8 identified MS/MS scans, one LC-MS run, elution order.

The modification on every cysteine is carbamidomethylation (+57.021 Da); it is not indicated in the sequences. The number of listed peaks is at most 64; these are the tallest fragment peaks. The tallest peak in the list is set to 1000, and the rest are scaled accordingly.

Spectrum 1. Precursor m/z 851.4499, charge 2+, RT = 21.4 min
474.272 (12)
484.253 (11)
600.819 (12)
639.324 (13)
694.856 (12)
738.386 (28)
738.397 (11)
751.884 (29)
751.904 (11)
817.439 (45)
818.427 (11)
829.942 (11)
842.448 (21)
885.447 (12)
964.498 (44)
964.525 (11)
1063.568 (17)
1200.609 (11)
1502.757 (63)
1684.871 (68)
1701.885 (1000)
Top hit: AKNSTHVFHQYTLR (90%)
Formula: C76H116N24O21 | Explained intensity: 91% | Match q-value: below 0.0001
Ions assigned: 484.253: b5-H2O; 600.819: y9^2; 639.324: b6; 694.856: y11^2; 738.386: b7; 751.884: y12^2; 817.439: y6; 842.448: p-H2O^2; 885.447: b8; 964.498: y7; 1063.568: y8; 1200.609: y9; 1502.757: y12; 1701.885: p

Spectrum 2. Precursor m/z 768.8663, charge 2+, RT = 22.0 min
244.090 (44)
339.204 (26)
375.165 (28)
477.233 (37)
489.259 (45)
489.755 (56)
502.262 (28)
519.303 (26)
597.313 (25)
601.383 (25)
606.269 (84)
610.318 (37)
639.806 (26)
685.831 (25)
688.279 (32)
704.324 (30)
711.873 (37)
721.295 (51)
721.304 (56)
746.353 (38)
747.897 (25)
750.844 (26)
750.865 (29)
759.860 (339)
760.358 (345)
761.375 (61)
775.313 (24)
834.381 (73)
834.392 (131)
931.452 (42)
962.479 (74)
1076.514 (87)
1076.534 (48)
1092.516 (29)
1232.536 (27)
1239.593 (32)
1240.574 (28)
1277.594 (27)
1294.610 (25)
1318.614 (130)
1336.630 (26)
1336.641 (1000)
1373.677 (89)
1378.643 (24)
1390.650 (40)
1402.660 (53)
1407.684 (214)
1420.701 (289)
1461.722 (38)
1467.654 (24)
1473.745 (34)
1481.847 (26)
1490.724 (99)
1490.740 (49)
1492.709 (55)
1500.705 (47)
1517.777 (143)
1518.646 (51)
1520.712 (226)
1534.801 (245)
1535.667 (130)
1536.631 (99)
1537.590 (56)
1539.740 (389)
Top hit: EAPYNKLDEGDGTK (99%)
Formula: C65H101N17O26 | Explained intensity: 45% | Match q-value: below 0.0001 | Protein's organism: Chryseobacterium nematophagum
Ions assigned: 375.165: int PYN; 477.233: y5; 606.269: y6; 721.304: y7; 759.860: p-H2O^2; 760.358: p-NH3^2; 834.381: y8; 931.452: b8; 962.479: y9; 1076.514: y10; 1232.536: b11; 1239.593: y11; 1318.614: y12-H2O; 1336.641: y12; 1390.650: y13-NH3; 1407.684: y13

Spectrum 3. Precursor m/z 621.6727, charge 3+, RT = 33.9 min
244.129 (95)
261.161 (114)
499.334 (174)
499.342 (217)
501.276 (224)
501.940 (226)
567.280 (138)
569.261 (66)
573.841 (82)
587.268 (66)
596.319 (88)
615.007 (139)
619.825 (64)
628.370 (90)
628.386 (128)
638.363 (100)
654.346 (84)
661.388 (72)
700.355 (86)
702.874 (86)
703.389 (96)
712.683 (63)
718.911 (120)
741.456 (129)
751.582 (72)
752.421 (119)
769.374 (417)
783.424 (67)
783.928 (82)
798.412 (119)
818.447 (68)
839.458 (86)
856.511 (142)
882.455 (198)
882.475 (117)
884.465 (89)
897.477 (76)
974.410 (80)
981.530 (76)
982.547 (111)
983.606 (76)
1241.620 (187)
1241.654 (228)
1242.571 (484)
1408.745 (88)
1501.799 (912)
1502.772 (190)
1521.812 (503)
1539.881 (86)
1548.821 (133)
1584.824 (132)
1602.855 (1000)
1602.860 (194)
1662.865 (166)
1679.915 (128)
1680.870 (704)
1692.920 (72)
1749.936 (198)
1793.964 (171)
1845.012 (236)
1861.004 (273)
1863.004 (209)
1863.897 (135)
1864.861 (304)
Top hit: LFTPEEYKNLEPVKR (99%)
Formula: C86H135N21O25 | Explained intensity: 31% | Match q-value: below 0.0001
Ions assigned: 261.161: b2; 499.334: y4; 501.276: y12^3; 573.841: y9^2; 628.370: y5; 638.363: y10^2; 702.874: y11^2; 741.456: y6; 983.606: y8; 1501.799: y12; 1584.824: y13-H2O; 1602.855: y13; 1749.936: y14; 1863.004: p

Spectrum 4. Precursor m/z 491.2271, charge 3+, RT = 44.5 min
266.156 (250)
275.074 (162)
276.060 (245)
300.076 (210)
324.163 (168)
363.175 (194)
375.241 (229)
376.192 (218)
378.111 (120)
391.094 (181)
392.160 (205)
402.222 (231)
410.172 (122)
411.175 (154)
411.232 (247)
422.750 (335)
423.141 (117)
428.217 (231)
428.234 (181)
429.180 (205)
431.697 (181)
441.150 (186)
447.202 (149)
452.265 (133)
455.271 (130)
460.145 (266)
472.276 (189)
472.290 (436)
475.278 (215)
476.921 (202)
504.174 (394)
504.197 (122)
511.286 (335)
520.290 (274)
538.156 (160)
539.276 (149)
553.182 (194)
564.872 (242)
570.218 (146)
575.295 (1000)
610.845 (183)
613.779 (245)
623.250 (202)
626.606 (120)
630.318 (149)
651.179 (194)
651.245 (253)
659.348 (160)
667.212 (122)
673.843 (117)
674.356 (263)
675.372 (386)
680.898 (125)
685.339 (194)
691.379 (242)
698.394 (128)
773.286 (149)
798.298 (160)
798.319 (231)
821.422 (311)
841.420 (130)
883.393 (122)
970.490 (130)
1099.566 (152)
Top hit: LDCDFFVFSGHK (90%)
Formula: C68H94N16O19S | Explained intensity: 28% | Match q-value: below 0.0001
Ions assigned: 324.163: y3-NH3; 391.094: int DCD; 410.172: int DFF; 428.217: y4; 504.174: b4; 538.156: int DCDF; 575.295: y5; 613.779: y10-NH3^2; 623.250: a5; 651.245: b5; 674.356: y6; 798.319: b6; 821.422: y7

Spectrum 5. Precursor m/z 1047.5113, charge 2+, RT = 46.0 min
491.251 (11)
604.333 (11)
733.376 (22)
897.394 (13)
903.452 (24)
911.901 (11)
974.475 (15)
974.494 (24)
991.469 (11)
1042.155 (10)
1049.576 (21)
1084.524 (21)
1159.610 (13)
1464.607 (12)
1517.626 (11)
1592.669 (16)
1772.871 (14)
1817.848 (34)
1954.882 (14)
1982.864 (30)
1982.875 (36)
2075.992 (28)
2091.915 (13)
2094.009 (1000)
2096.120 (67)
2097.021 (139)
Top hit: IYNFTEELHDVEIGEGTK (90%)
Formula: C93H140N22O33 | Explained intensity: 69% | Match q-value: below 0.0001
Ions assigned: 491.251: y5; 604.333: y6; 733.376: y7; 897.394: b7; 1084.524: y10; 1817.848: y16; 2094.009: p

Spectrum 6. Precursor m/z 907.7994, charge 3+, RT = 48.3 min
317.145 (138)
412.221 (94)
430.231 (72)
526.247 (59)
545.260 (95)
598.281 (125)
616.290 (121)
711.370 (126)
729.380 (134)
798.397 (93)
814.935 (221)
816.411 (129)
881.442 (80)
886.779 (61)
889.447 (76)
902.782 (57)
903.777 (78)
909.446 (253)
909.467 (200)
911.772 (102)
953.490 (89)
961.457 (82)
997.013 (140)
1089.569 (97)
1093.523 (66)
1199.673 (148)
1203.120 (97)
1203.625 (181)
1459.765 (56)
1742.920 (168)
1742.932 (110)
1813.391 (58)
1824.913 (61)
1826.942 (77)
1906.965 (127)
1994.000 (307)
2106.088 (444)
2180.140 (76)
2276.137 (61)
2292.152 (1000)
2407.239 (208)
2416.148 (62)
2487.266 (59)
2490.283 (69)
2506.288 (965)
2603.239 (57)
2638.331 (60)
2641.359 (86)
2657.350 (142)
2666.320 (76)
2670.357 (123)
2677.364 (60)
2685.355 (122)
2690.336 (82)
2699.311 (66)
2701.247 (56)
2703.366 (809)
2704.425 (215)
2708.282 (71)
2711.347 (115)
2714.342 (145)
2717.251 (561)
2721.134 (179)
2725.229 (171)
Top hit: SQTIDALSYNPANFPTVNVEKIDGK (90%)
Formula: C120H189N31O41 | Explained intensity: 46% | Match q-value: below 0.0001 | Protein's organism: Chryseobacterium nematophagum
Ions assigned: 317.145: b3; 412.221: b4-H2O; 430.231: b4; 545.260: b5; 598.281: b6-H2O; 616.290: b6; 711.370: b7-H2O; 729.380: b7; 798.397: b8-H2O; 814.935: y15^2; 816.411: b8; 953.490: y17^2; 961.457: b9-H2O; 997.013: y18^2; 1093.523: b10; 1199.673: y11; 1203.120: y22^2; 1203.625: y22^2 13C; 1742.920: y16; 2106.088: y19; 2292.152: y21; 2506.288: y23

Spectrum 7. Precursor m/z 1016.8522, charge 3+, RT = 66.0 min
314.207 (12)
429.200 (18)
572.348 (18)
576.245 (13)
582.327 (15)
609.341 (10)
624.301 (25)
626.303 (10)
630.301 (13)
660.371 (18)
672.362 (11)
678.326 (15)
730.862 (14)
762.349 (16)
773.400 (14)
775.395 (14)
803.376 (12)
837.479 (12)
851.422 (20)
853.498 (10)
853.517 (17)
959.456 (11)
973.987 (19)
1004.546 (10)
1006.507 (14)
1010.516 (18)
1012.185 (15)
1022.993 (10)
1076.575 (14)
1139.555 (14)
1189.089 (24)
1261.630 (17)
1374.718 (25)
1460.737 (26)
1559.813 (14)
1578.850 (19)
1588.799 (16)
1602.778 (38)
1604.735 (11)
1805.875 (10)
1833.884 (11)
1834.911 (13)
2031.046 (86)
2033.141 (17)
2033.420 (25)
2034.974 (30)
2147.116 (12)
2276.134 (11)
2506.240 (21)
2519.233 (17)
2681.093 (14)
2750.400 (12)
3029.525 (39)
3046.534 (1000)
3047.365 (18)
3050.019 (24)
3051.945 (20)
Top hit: SVLDKETESLLNMVDLEEETIEEVKR (90%)
Formula: C129H218N32O50S | Explained intensity: 14% | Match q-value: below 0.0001 | Protein's organism: Chryseobacterium nematophagum
Ions assigned: 660.371: y5; 672.362: b6; 730.862: b13^2; 773.400: b7; 851.422: y14-H2O^2; 973.987: y16^2; 1189.089: y20^2; 1261.630: y10; 1374.718: y11; 1460.737: b13; 1559.813: b14; 1588.799: y13; 1833.884: y15; 2147.116: y18; 2276.134: y19; 2506.240: y21

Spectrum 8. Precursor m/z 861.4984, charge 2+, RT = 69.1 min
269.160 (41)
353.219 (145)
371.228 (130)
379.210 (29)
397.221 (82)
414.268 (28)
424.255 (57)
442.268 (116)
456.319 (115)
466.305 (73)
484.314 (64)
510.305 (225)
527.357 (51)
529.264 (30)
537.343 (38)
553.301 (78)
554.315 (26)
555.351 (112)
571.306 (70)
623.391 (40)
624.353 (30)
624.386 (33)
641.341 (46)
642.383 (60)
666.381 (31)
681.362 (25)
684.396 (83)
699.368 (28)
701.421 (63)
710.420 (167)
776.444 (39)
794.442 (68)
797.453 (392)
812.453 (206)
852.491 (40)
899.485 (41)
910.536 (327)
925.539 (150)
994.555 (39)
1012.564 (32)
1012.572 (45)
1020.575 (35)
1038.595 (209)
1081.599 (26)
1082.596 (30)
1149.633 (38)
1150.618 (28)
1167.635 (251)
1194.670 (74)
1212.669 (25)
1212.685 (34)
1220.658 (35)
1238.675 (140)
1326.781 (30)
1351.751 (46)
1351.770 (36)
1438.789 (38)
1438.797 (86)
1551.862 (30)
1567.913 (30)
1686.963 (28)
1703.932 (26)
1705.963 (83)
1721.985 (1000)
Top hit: IGLSLAEQISSILQIH (99%)
Formula: C77H132N20O24 | Explained intensity: 83% | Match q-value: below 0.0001
Ions assigned: 269.160: y2; 353.219: b4-H2O; 371.228: b4; 379.210: y3-H2O; 397.221: y3; 442.268: int SILQ; 456.319: a5; 466.305: b5-H2O; 484.314: b5; 510.305: y4; 527.357: a6; 537.343: b6-H2O; 555.351: b6; 623.391: y5; 666.381: b7-H2O; 684.396: b7; 710.420: y6; 776.444: y14^2; 794.442: b8-H2O; 797.453: y7; 812.453: b8; 852.491: p-H2O^2; 910.536: y8; 925.539: b9; 994.555: b10-H2O; 1012.564: b10; 1020.575: y9-H2O; 1038.595: y9; 1081.599: b11-H2O; 1082.596: b11-H2O 13C; 1149.633: y10-H2O; 1150.618: y10-NH3; 1167.635: y10; 1194.670: b12-H2O; 1212.685: b12; 1220.658: y11-H2O; 1238.675: y11; 1351.751: y12; 1438.789: y13; 1551.862: y14; 1721.985: p

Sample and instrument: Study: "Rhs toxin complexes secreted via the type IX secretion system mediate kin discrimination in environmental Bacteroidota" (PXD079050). The sample material stems from Chryseobacterium nematophagum. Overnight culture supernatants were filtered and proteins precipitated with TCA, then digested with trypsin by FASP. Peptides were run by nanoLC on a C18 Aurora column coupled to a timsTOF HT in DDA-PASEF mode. Sample conditions: material: culture supernatant (secreted proteins); time: overnight culture; extract: TCA precipitation. The protein sample was treated with trypsin for digestion. Recorded on timsTOF HT.